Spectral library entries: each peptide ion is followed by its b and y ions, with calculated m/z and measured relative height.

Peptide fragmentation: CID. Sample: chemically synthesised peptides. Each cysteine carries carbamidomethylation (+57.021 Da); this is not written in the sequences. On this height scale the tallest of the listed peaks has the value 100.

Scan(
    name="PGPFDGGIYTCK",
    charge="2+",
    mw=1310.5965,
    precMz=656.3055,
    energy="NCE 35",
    data={252.134: (2, "b3"), 307.143: (7, "y2"), 371.184: (9, "y6++"), 399.203: (7, "b4"), 408.191: (12, "y3"), 457.208: (1, "y8++"), 514.230: (73, "b5"), 530.742: (1, "y9++"), 571.251: (21, "b6"), 571.254: (21, "y4"), 579.268: (84, "y10++"), 607.779: (18, "y11++"), 628.273: (7, "b7"), 684.339: (2, "y5"), 741.357: (17, "b8"), 741.360: (17, "y6"), 798.381: (100, "y7"), 904.420: (8, "b9"), 913.408: (31, "y8"), 1005.468: (5, "b10"), 1060.477: (9, "y9"), 1157.530: (14, "y10"), 1165.498: (2, "b11"), 1214.551: (10, "y11")}
)

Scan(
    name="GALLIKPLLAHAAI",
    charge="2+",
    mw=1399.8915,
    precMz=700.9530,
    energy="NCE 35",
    data={203.139: (1, "y2"), 242.150: (9, "b3"), 274.176: (1, "y3"), 354.724: (1, "y7++"), 355.234: (15, "b4"), 403.250: (1, "y8++"), 411.235: (5, "y4"), 460.321: (1, "b9++"), 467.298: (1, "y9++"), 468.318: (14, "b5"), 482.272: (4, "y5"), 564.369: (59, "b11++"), 580.382: (4, "y11++"), 595.356: (2, "y6"), 596.413: (1, "b6"), 599.887: (100, "b12++"), 635.406: (96, "b13++"), 636.924: (5, "y12++"), 672.442: (1, "y13++"), 693.466: (1, "b7"), 708.440: (1, "y7"), 805.493: (26, "y8"), 806.550: (11, "b8"), 919.634: (7, "b9"), 933.588: (22, "y9"), 990.671: (24, "b10"), 1046.672: (13, "y10"), 1127.730: (3, "b11"), 1159.756: (2, "y11"), 1198.767: (1, "b12"), 1269.804: (1, "b13"), 1272.840: (1, "y12")}
)

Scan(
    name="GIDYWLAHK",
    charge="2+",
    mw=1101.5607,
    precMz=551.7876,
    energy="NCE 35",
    data={171.113: (8, "b2"), 284.172: (11, "y2"), 286.140: (28, "b3"), 327.690: (2, "y5++"), 355.209: (21, "y3"), 409.221: (21, "y6++"), 449.203: (9, "b4"), 466.735: (100, "y7++"), 468.293: (37, "y4"), 478.735: (4, "b8++"), 523.277: (37, "y8++"), 635.282: (17, "b5"), 654.372: (69, "y5"), 748.366: (10, "b6"), 817.436: (48, "y6"), 819.404: (9, "b7"), 932.462: (95, "y7"), 956.462: (24, "b8"), 1045.547: (1, "y8")}
)

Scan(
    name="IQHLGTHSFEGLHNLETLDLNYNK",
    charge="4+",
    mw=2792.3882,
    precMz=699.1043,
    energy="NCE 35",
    data={242.150: (5, "b2"), 261.156: (1, "y2"), 263.145: (1, "b7+++"), 275.161: (1, "b5++"), 326.177: (1, "y5++"), 341.179: (1, "b9+++"), 379.209: (3, "b3"), 383.690: (1, "y6++"), 384.193: (1, "b10+++"), 394.214: (4, "b7++"), 424.219: (4, "y3"), 437.730: (3, "b8++"), 440.232: (2, "y7++"), 486.581: (7, "b13+++"), 490.756: (2, "y8++"), 492.293: (3, "b4"), 511.264: (3, "b9++"), 524.595: (30, "b14+++"), 529.611: (1, "y13+++"), 538.262: (8, "y4"), 548.618: (1, "y14+++"), 549.314: (1, "b5"), 555.277: (1, "y9++"), 562.290: (20, "b15+++"), 575.786: (4, "b10++"), 604.296: (2, "b11++"), 605.304: (27, "b16+++"), 611.819: (1, "y10++"), 638.987: (31, "b17+++"), 640.655: (1, "y16+++"), 650.362: (3, "b6"), 651.346: (17, "y5"), 660.838: (4, "b12++"), 668.841: (2, "y11++"), 669.665: (1, "y17+++"), 676.681: (3, "b18+++"), 715.024: (19, "b19+++"), 715.352: (19, "y18+++"), 729.368: (6, "b13++"), 737.370: (2, "y12++"), 752.718: (4, "b20+++"), 766.373: (24, "y6"), 768.041: (12, "y20+++"), 787.421: (4, "b7"), 790.733: (6, "b21+++"), 793.912: (1, "y13++"), 805.736: (15, "y21+++"), 822.423: (4, "y14++"), 842.931: (5, "b15++"), 851.422: (100, "y22+++"), 879.457: (10, "y7"), 883.102: (5, "b23+++"), 886.944: (5, "y15++"), 894.109: (6, "y23+++"), 907.453: (11, "b16++"), 957.977: (12, "b17++"), 960.479: (7, "y16++"), 980.505: (20, "y8"), 1003.995: (8, "y17++"), 1014.518: (4, "b18++"), 1021.521: (1, "b9"), 1072.032: (11, "b19++"), 1072.524: (11, "y18++"), 1109.547: (14, "y9"), 1128.574: (2, "b20++"), 1150.564: (1, "b10"), 1151.559: (3, "y20++"), 1185.595: (4, "b21++"), 1207.585: (1, "b11"), 1208.101: (1, "y21++"), 1222.631: (4, "y10"), 1320.670: (1, "b12"), 1324.149: (1, "b23++"), 1336.674: (2, "y11"), 1457.728: (1, "b13"), 1473.733: (1, "y12"), 1643.839: (1, "y14")}
)

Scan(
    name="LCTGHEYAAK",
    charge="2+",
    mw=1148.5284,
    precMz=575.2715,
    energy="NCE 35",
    data={218.150: (3, "y2"), 274.122: (15, "b2"), 285.129: (1, "b5++"), 289.187: (4, "y3"), 359.680: (2, "y6++"), 375.170: (3, "b3"), 388.190: (1, "y7++"), 431.182: (1, "b7++"), 432.191: (1, "b4"), 438.714: (10, "y8++"), 452.250: (13, "y4"), 466.700: (1, "b8++"), 502.219: (1, "b9++"), 518.729: (56, "y9++"), 569.250: (4, "b5"), 581.293: (5, "y5"), 698.293: (10, "b6"), 718.352: (12, "y6"), 775.373: (31, "y7"), 861.356: (7, "b7"), 876.421: (100, "y8"), 932.393: (11, "b8"), 1003.430: (23, "b9"), 1036.452: (4, "y9")}
)

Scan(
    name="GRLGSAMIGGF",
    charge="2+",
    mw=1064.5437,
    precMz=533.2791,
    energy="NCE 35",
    data={166.086: (14, "y1"), 214.130: (1, "b2"), 223.108: (5, "y2"), 236.137: (1, "b5++"), 280.129: (3, "y3"), 327.214: (1, "b3"), 337.176: (1, "b7++"), 384.235: (2, "b4"), 393.213: (7, "y4"), 422.229: (4, "b9++"), 450.740: (42, "b10++"), 471.267: (4, "b5"), 504.768: (19, "y10++"), 524.254: (100, "y5"), 542.305: (1, "b6"), 595.291: (3, "y6"), 673.345: (7, "b7"), 682.323: (1, "y7"), 739.344: (1, "y8"), 786.429: (11, "b8"), 843.451: (7, "b9"), 852.428: (2, "y9"), 900.472: (14, "b10"), 1008.530: (1, "y10")}
)

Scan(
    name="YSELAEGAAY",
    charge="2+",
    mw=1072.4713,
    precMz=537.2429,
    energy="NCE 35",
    data={182.081: (29, "y1"), 251.103: (3, "b2"), 253.118: (21, "y2"), 324.155: (1, "y3"), 380.145: (3, "b3"), 381.177: (64, "y4"), 493.229: (14, "b4"), 510.219: (48, "y5"), 564.266: (36, "b5"), 581.257: (16, "y6"), 693.309: (100, "b6"), 694.341: (52, "y7"), 750.330: (1, "b7"), 821.368: (16, "b8"), 823.383: (2, "y8"), 892.405: (42, "b9"), 910.415: (1, "y9")}
)

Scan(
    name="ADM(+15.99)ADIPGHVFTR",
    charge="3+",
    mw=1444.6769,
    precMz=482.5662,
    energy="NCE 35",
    data={175.119: (1, "y1"), 187.071: (5, "b2"), 212.121: (1, "y3++"), 276.167: (1, "y2"), 330.185: (5, "y5++"), 334.107: (16, "b3"), 405.144: (7, "b4"), 407.222: (93, "y7++"), 423.235: (6, "y3"), 462.698: (7, "b9++"), 463.764: (56, "y8++"), 512.232: (2, "b10++"), 520.171: (15, "b5"), 521.277: (61, "y9++"), 522.303: (9, "y4"), 556.796: (100, "y10++"), 585.766: (1, "b11++"), 630.314: (80, "y11++"), 633.255: (7, "b6"), 636.290: (1, "b12++"), 659.362: (1, "y5"), 687.827: (10, "y12++"), 716.384: (2, "y6"), 730.308: (1, "b7"), 787.329: (1, "b8"), 813.437: (10, "y7"), 924.388: (1, "b9"), 926.521: (1, "y8"), 1041.548: (1, "y9"), 1112.585: (1, "y10")}
)